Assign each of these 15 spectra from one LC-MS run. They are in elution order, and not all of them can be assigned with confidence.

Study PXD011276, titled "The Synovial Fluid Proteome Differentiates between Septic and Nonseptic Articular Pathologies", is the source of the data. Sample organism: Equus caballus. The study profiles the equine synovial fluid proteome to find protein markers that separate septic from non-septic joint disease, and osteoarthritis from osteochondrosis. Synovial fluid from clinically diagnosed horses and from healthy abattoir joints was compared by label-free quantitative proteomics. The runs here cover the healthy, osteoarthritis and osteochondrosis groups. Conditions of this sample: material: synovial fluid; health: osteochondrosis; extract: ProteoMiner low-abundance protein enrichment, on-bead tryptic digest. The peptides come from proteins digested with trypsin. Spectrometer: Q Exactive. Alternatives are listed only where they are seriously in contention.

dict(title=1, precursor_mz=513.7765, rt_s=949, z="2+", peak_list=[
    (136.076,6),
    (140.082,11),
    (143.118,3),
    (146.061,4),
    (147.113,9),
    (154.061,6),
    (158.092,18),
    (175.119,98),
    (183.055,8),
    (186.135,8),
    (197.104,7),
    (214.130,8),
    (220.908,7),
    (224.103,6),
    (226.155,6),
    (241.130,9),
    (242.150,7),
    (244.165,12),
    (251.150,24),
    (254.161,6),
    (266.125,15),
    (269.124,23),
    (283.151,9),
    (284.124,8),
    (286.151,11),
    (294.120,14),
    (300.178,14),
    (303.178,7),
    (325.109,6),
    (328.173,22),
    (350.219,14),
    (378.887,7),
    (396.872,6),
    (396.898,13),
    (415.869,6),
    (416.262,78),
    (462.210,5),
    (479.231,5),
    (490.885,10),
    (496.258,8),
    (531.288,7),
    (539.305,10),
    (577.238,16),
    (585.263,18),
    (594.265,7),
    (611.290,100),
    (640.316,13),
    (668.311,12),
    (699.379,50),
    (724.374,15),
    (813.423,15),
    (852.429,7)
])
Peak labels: 611.290 (b5); 175.119 (y1); 416.262 (y3); 699.379 (y6); 328.173 (b2); 158.092 (y1-NH3); 724.374 (b6); 813.423 (y7); 300.178 (a2); 286.151 (y2-NH3); 284.124 (PAD internal); 214.130 (b1); 186.135 (a1); 496.258 (b4); 531.288 (y4); 303.178 (y2); 852.429 (b7); 594.265 (b5-NH3); 242.150 (LQ internal); 479.231 (b4-NH3)
Proposed sequence: (+57.02)-RNPADLQR (good)
Formula: C41H71N17O14
Explained intensity: 61%
Cleavages seen: 6 of 7
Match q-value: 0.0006
Protein: EGF-containing fibulin-like extracellular matrix protein 1 (EFEMP1, F6PVG3)
Neutral mass: 1025.538 Da

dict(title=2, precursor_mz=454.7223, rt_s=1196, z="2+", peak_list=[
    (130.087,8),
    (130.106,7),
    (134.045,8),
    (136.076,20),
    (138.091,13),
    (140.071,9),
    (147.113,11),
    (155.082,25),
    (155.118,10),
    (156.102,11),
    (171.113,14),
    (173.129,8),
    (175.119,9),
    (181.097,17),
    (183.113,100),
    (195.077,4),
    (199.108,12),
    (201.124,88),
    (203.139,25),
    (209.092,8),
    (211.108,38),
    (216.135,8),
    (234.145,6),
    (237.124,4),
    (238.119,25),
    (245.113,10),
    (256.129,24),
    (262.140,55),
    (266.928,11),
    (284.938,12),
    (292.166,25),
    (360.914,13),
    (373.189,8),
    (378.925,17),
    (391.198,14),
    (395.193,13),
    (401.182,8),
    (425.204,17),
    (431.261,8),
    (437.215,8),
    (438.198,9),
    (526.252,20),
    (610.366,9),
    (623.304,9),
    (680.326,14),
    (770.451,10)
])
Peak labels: 201.124 (a2); 262.140 (y2); 211.108 (b2-H2O); 238.119 (GPT-H2O internal); 256.129 (GPT internal); 136.076 (imm Y); 526.252 (y4); 425.204 (y3); 680.326 (y6); 245.113 (y2-NH3); 623.304 (y5); 134.045 (y1)
Proposed sequence: EVGPTYKD (firm)
Formula: C40H61N9O15
Explained intensity: 41%
Cleavages seen: 6 of 7
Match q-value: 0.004
Protein: Ceruloplasmin (CP, F6PQ46)
Neutral mass: 907.430 Da
Cleavage: one end was not made by the enzyme

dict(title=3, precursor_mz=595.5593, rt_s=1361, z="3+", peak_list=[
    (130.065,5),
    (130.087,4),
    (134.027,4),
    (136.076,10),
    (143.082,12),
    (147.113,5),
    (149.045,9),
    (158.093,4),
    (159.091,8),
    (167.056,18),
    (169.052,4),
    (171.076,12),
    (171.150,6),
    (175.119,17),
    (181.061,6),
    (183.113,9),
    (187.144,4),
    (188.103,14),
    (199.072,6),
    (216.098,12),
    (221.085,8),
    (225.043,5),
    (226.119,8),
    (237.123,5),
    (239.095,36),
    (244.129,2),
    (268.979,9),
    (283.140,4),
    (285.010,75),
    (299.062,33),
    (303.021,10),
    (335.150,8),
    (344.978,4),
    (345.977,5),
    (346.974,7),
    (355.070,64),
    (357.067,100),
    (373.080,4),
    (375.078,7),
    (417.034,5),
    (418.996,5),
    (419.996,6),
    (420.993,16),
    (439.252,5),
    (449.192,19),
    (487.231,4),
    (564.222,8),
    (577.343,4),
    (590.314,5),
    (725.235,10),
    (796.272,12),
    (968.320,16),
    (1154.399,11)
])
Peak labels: 175.119 (y1); 968.320 (y8); 188.103 (a2); 796.272 (y6); 216.098 (b2); 1154.399 (y9); 725.235 (y5); 159.091 (imm W); 335.150 (y2); 199.072 (b2-NH3); 158.093 (y1-NH3)
Proposed sequence: NTDGDKWGDAC(+57.02)DN(+0.98)C(+57.02)R (speculative)
Neutral mass: 1783.656 Da

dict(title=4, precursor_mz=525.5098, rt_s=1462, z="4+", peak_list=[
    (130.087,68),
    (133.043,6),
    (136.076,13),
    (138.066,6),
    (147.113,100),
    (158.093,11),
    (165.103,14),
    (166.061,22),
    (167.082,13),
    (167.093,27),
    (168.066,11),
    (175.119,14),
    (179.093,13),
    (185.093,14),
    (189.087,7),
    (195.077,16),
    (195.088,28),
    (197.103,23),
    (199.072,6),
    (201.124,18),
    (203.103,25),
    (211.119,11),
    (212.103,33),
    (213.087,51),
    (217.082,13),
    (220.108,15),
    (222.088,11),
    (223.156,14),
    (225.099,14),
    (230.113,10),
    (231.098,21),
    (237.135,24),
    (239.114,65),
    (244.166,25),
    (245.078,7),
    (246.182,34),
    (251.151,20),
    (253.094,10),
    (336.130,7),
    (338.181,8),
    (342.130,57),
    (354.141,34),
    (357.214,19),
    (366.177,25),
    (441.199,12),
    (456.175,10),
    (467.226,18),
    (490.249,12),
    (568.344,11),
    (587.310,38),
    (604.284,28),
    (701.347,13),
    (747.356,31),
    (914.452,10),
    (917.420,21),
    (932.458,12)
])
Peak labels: 147.113 (y1); 130.087 (y1-NH3); 239.114 (b2); 342.130 (PDE internal); 213.087 (PD internal); 587.310 (y5); 246.182 (y2); 354.141 (b3); 212.103 (NP internal); 604.284 (b5); 366.177 (HDL internal); 197.103 (SH-CO internal); 917.420 (y8); 251.151 (LH internal); 357.214 (y3-H2O); 467.226 (b4); 201.124 (IS internal); 185.093 (PD-CO internal); 223.156 (LH-CO internal); 225.099 (SH internal); 217.082 (SE internal); 701.347 (y6); 932.458 (b8); 490.249 (y4); 441.199 (PDEV internal); 211.119 (a2); 253.094 (HD internal); 456.175 (ENPD internal); 914.452 (b8-H2O); 338.181 (SHI internal); 189.087 (SE-CO internal); 336.130 (b3-H2O); 245.078 (DE internal); 199.072 (SE-H2O internal)
Proposed sequence: THDLHIQSHISENPDEVK (fair)
Neutral mass: 2098.010 Da

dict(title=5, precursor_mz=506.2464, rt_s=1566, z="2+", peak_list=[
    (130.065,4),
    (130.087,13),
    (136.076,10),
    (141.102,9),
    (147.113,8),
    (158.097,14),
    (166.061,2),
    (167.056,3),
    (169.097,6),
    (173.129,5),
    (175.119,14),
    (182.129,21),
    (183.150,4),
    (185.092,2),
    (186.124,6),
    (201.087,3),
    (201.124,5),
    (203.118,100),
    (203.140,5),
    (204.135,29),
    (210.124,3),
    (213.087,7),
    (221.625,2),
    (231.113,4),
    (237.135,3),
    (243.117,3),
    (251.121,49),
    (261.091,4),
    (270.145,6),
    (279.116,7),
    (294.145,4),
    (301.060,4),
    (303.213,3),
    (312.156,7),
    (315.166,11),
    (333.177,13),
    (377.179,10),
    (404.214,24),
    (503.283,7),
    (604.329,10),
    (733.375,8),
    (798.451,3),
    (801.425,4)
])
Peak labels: 251.121 (a2); 404.214 (y3); 130.087 (y1-NH3); 333.177 (y2); 315.166 (y2-H2O); 604.329 (y5); 147.113 (y1); 733.375 (y6); 279.116 (b2); 503.283 (y4)
Proposed sequence: FMETVAE(+57.02)K (tentative); or FMETVAEK(+57.02) (speculative)
Neutral mass: 1010.478 Da

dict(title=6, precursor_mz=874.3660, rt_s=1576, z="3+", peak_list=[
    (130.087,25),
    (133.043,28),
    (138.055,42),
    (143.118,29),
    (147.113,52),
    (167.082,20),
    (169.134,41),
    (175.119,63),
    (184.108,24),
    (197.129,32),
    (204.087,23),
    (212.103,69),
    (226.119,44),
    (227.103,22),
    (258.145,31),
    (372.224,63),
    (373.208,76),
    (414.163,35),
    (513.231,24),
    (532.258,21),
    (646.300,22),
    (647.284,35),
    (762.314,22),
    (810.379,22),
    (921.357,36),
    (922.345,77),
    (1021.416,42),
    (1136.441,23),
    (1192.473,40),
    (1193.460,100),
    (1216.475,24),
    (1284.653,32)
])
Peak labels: 1193.460 (y10); 922.345 (y7); 212.103 (PN internal); 372.224 (y3); 147.113 (y1); 226.119 (PQ internal); 1021.416 (y8); 169.134 (a2); 647.284 (y5); 414.163 (PNSD internal); 197.129 (b2); 258.145 (y2-NH3); 133.043 (imm C(cam)); 130.087 (y1-NH3); 513.231 (b5); 184.108 (PN-CO internal); 1136.441 (y9); 762.314 (y6); 532.258 (y4)
Proposed sequence: VPNSDQKDSDGDGIGDVC(+57.02)DN(+0.98)C(+57.02)PQK (good)
Formula: C102H161N31O46S2
Explained intensity: 64%
Cleavages seen: 11 of 23
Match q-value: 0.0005
Protein: Cartilage oligomeric matrix protein (COMP, F6U3D3)
Neutral mass: 2620.076 Da

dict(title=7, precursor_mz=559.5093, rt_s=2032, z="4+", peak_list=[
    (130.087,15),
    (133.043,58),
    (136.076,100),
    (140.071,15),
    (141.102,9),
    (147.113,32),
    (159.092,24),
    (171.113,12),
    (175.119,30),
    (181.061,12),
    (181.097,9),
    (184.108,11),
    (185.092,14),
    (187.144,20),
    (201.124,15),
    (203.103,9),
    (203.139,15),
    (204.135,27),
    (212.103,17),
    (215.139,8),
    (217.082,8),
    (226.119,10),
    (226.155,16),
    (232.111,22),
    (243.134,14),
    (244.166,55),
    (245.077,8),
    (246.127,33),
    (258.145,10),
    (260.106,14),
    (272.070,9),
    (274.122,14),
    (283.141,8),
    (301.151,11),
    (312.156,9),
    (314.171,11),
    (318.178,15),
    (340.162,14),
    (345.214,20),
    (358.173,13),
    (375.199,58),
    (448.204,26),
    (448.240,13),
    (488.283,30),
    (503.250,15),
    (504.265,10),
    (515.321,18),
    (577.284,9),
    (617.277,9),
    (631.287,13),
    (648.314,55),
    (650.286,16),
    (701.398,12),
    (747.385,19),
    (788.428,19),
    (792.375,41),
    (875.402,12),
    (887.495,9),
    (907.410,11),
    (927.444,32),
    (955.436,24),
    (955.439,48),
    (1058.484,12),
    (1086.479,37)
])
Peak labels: 136.076 (imm Y); 375.199 (y4); 133.043 (imm C(cam)); 648.314 (y6); 955.439 (b8); 792.375 (b7); 1086.479 (b9); 246.127 (C(+57.02)L-CO internal); 147.113 (y1); 927.444 (a8); 488.283 (y5); 204.135 (y2); 232.111 (C(+57.02)V-CO internal); 747.385 (y7); 130.087 (y1-NH3); 318.178 (y3); 274.122 (C(+57.02)L internal); 260.106 (C(+57.02)V internal); 243.134 (LE internal); 631.287 (y6-NH3); 448.240 (b3); 358.173 (y4-NH3); 171.113 (LG internal); 1058.484 (a9); 907.410 (y8); 301.151 (y3-NH3); 577.284 (b4); 215.139 (LE-CO internal)
Proposed sequence: (+57.02)-RPHETGGYMLEC(+57.02)VC(+57.02)LGNGK (fair)
Neutral mass: 2234.008 Da

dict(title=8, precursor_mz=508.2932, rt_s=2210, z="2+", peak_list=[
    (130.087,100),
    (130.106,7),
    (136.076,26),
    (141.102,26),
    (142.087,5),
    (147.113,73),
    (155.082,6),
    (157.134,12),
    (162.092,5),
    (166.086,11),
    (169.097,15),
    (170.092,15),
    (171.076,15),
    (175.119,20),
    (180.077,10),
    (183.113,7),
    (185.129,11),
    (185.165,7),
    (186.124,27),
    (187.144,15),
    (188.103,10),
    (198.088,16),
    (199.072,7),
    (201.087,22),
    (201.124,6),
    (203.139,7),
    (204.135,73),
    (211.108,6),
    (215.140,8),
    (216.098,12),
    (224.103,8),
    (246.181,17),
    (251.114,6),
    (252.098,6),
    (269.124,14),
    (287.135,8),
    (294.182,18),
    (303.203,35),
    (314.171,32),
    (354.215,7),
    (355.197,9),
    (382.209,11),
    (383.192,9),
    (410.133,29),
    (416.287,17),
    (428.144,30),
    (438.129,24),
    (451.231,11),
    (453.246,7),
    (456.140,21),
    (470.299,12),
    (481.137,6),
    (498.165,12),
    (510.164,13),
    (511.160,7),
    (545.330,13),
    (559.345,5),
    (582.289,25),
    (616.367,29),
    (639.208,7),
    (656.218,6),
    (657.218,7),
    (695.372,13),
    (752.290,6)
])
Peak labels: 204.135 (y1); 303.203 (y2); 314.171 (LAE internal); 616.367 (y5); 186.124 (y1-H2O); 582.289 (b6-H2O); 416.287 (y3); 198.088 (b2-H2O); 269.124 (b3-H2O); 545.330 (y4); 695.372 (b7-H2O); 216.098 (b2); 382.209 (b4-H2O); 188.103 (a2); 383.192 (b4-NH3); 287.135 (b3); 453.246 (b5-H2O); 199.072 (b2-NH3)
Proposed sequence: QSALAELVK(+57.02) (fair)
Neutral mass: 1014.572 Da

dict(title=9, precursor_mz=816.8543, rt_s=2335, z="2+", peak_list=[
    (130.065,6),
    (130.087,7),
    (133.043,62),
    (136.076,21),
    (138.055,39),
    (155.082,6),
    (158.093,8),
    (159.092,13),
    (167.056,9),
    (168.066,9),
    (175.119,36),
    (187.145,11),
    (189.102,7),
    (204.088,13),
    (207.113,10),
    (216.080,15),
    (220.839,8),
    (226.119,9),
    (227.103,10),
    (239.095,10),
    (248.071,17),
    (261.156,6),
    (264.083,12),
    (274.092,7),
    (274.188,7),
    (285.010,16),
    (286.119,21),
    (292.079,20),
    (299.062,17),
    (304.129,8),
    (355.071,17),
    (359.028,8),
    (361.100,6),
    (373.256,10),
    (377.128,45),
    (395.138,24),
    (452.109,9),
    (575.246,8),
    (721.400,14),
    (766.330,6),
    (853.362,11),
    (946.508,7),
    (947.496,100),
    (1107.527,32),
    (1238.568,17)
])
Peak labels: 947.496 (y8); 133.043 (imm C(cam)); 377.128 (b3-H2O); 175.119 (y1); 1107.527 (y9); 395.138 (b3); 136.076 (imm Y); 292.079 (C(+57.02)M internal); 1238.568 (y10); 248.071 (SC(+57.02) internal); 721.400 (y6); 264.083 (C(+57.02)M-CO internal); 227.103 (PQ(+0.98) internal); 373.256 (y3); 207.113 (a2); 452.109 (C(+57.02)MC(+57.02) internal); 575.246 (PQ(+0.98)GYQ internal); 158.093 (y1-NH3); 274.188 (y2)
Proposed sequence: FSC(+57.02)MC(+57.02)PQ(+0.98)GYQVVR (good)
Formula: C69H105N19O21S3
Explained intensity: 61%
Cleavages seen: 7 of 12
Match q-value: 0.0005
Protein: EGF-containing fibulin-like extracellular matrix protein 1 (EFEMP1, F6PVG3)
Neutral mass: 1631.694 Da

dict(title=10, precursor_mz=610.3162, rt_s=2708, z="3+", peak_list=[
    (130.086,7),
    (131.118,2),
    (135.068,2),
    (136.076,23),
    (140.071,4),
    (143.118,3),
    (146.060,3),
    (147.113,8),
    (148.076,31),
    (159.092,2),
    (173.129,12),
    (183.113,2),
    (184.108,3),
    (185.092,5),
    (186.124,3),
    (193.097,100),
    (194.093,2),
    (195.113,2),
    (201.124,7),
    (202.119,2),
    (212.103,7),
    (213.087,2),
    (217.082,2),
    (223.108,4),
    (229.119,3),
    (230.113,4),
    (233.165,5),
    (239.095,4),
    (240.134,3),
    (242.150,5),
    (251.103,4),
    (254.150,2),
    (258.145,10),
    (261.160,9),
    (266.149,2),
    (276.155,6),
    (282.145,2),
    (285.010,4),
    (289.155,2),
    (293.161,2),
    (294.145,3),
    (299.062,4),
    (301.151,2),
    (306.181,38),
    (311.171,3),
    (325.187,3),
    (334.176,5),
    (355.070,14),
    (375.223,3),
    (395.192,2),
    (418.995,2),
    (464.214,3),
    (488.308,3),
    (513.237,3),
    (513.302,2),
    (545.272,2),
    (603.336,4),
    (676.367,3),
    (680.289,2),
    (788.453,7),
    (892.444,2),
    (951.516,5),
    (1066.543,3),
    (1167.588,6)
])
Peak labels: 193.097 (a1); 306.181 (a2); 136.076 (imm Y); 173.129 (TV-CO internal); 258.145 (y2-H2O); 147.113 (y1); 130.086 (y1-NH3); 788.453 (y7); 212.103 (QT-H2O internal); 201.124 (TV internal); 1167.588 (y10); 276.155 (y2); 334.176 (b2); 951.516 (y8); 242.150 (LQ internal); 230.113 (QT internal); 603.336 (y5); 375.223 (y3); 229.119 (DL internal); 488.308 (y4); 1066.543 (y9); 464.214 (DYGK internal); 186.124 (GK internal); 545.272 (b4-H2O); 217.082 (TD internal); 183.113 (TV-H2O internal); 202.119 (QT-CO internal); 301.151 (GKD internal)
Proposed sequence: (+57.02)-YLQTVTDYGKDLVEK (fair)
Neutral mass: 1827.927 Da

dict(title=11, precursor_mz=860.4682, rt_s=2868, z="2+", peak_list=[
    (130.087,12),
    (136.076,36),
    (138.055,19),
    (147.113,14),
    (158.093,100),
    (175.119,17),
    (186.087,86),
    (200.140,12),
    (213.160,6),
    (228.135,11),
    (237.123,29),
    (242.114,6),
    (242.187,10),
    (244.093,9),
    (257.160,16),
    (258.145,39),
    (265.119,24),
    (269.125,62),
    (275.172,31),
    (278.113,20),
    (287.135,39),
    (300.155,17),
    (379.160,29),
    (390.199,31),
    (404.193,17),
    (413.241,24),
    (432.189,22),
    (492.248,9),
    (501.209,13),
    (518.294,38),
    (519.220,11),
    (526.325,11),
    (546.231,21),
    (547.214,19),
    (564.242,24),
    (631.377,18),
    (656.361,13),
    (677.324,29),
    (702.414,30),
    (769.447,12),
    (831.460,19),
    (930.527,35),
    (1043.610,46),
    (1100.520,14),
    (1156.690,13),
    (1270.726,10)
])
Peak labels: 158.093 (a2); 186.087 (b2); 269.125 (b3-H2O); 1043.610 (y9); 287.135 (b3); 258.145 (y2-NH3); 518.294 (y4); 136.076 (imm Y); 930.527 (y8); 390.199 (y3); 275.172 (y2); 702.414 (y6); 677.324 (b6); 379.160 (TYN internal); 237.123 (TY-CO internal); 564.242 (b5); 265.119 (TY internal); 413.241 (IVEA internal); 432.189 (b4-H2O); 546.231 (b5-H2O); 278.113 (YN internal); 831.460 (y7); 547.214 (b5-NH3); 631.377 (y5); 300.155 (VEA internal); 257.160 (y2-H2O); 147.113 (y1); 1156.690 (y10); 130.087 (y1-NH3); 200.140 (NI-CO internal); 228.135 (NI internal); 242.187 (LK internal); 1270.726 (y11); 244.093 (DQ internal); 492.248 (TYNI internal); 213.160 (IV internal)
Proposed sequence: (+57.02)-GATYNIIVEALKDQK (fair)
Neutral mass: 1718.922 Da

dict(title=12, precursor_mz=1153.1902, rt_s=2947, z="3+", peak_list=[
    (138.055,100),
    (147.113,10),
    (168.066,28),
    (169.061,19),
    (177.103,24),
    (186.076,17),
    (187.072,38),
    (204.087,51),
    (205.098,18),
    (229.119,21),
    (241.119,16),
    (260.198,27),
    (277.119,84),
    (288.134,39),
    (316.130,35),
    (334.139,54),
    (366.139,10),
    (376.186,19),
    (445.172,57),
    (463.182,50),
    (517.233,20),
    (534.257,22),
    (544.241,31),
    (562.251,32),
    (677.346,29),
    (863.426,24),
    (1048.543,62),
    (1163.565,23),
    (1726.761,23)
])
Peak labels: 277.119 (FE internal); 1048.543 (y9); 445.172 (b4-H2O); 334.139 (b3); 463.182 (b4); 187.072 (b2); 316.130 (b3-H2O); 562.251 (b5); 544.241 (b5-H2O); 677.346 (y6); 260.198 (y2); 177.103 (GF-CO internal); 863.426 (y7); 1726.761 (y15); 1163.565 (y10); 534.257 (a5); 229.119 (EV internal); 169.061 (b2-H2O); 376.186 (FEV internal); 205.098 (GF internal); 147.113 (y1)
Proposed sequence: EGFEVVQGSVSSTNFYSTC(+57.02)QSN(+0.98)GKWSNSELK (good)
Formula: C148H221N39O55S
Explained intensity: 71%
Cleavages seen: 11 of 30
Protein: Complement C1s subcomponent (C1S, A0A9L0SXE9)
Neutral mass: 3456.549 Da

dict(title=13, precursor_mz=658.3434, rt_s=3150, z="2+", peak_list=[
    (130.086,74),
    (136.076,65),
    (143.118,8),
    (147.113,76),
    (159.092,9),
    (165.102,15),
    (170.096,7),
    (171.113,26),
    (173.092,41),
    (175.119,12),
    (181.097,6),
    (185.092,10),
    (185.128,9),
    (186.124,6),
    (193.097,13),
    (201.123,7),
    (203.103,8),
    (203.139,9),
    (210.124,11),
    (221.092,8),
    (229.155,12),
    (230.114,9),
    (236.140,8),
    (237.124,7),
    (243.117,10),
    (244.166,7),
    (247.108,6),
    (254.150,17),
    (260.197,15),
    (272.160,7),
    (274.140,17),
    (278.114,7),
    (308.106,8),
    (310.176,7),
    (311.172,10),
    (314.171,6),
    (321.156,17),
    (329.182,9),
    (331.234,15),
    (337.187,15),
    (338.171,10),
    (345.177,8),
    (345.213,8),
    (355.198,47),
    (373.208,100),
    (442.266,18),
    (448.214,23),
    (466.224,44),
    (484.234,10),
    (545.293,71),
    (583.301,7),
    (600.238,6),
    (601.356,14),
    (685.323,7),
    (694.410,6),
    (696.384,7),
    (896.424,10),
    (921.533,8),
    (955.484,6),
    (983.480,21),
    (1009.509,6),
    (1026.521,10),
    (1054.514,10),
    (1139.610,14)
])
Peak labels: 147.113 (y1); 130.086 (y1-NH3); 136.076 (imm Y); 466.224 (y4-H2O); 331.234 (y3); 260.197 (y2); 484.234 (y4); 230.114 (b3); 696.384 (y6); 583.301 (y5)
Proposed sequence: GATYNIIVEALK plus an aluminium ion in place of three protons (+23.958 Da), site not determined (good)
Protein: Fibronectin (FN1, Q28377)
Neutral mass: 1314.672 Da

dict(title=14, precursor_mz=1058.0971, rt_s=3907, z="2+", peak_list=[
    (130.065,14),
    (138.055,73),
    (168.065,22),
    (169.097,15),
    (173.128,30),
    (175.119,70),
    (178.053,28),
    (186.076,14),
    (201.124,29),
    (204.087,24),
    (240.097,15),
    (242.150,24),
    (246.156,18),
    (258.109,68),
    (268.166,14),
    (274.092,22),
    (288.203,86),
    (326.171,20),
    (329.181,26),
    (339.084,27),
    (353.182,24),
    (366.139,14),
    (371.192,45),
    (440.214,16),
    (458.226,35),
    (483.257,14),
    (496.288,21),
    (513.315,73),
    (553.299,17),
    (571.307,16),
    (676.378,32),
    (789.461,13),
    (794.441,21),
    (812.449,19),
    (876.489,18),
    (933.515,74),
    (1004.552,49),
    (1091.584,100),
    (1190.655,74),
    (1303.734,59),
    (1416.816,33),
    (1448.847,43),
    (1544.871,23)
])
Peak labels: 1091.584 (y11); 933.515 (y9); 1190.655 (y12); 513.315 (y5); 175.119 (y1); 258.109 (QE internal); 1303.734 (y13); 1004.552 (y10); 371.192 (QEL internal); 458.226 (b4); 1416.816 (y14); 676.378 (y6); 173.128 (a2); 201.124 (b2); 329.181 (b3); 353.182 (QEL-H2O internal); 242.150 (LQ internal); 1544.871 (y15); 794.441 (b7-H2O); 496.288 (y5-NH3); 812.449 (b7); 246.156 (y2); 876.489 (y8); 553.299 (b5-H2O); 440.214 (b4-H2O); 571.307 (b5); 169.097 (PA internal); 240.097 (QE-H2O internal); 268.166 (PAV internal); 789.461 (y7)
Proposed sequence: TVQELQLLVSAGSLYPAVAR (fair)
Neutral mass: 2114.180 Da

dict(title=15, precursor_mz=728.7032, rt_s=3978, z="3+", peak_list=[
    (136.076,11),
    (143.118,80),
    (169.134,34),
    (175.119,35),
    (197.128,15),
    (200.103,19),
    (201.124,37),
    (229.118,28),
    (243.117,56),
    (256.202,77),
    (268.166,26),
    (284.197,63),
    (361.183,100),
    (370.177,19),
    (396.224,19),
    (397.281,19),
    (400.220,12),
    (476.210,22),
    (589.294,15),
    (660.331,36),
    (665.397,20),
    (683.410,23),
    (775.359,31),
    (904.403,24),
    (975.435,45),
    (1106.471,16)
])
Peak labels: 361.183 (y3); 143.118 (a1); 256.202 (a2); 284.197 (b2); 975.435 (y9); 201.124 (ID-CO internal); 660.331 (y6); 175.119 (y1); 169.134 (PV-CO internal); 775.359 (y7); 229.118 (ID internal); 268.166 (PVA internal); 904.403 (y8); 683.410 (b6); 476.210 (y4); 665.397 (b6-H2O); 397.281 (b3); 200.103 (AQ internal); 396.224 (PVAQ internal); 1106.471 (y10); 589.294 (y5); 197.128 (PV internal); 400.220 (LQGT internal)
Proposed sequence: (+57.02)-ILLQGTPVAQMAEDAIDGER (fair)
Neutral mass: 2183.088 Da